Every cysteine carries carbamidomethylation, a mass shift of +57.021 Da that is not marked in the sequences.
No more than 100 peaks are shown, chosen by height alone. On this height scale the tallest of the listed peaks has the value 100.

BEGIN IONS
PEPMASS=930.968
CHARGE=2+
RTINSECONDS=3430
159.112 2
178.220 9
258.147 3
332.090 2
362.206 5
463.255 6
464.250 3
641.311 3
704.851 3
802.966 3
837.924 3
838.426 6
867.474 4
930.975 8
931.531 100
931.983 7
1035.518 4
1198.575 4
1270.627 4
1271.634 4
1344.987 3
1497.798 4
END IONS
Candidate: SVGPLHSDLEYTVTSQK
ID confidence: 0.90
Other contenders: none
Elemental formula: C81H129N21O29
Theoretical neutral mass: 1859.9265 Da
Matched intensity: 24%
Measured neutral mass: 1859.921 Da
Cleavage: one end was not made by the enzyme
Order not fixed by the main ion series: S1-V2, G3-H6, S7-E10, T12-V13, S15-K17
Peak assignments:
m/z 930.975: parent^2
m/z 463.255: y4
m/z 362.206: y3
m/z 1271.634: y11 iso1
m/z 1198.575: b11
m/z 1270.627: y11
m/z 1035.518: b10
m/z 837.924: y15^2
m/z 258.147: y2-NH3
m/z 641.311: b12-H2O^2
m/z 159.112: a2

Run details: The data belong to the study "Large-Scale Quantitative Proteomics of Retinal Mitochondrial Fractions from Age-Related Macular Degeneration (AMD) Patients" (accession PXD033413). Source organism: Homo sapiens. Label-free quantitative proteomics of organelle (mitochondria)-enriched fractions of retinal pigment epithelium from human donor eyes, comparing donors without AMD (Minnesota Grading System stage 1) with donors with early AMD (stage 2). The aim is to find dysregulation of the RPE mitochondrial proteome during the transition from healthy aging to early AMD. Sample conditions: material: retinal pigment epithelium, organelle-enriched fraction; clinical group: no AMD (Minnesota Grading System stage 1). Proteins were subjected to digestion with trypsin. Instrument of acquisition: Orbitrap Fusion Lumos.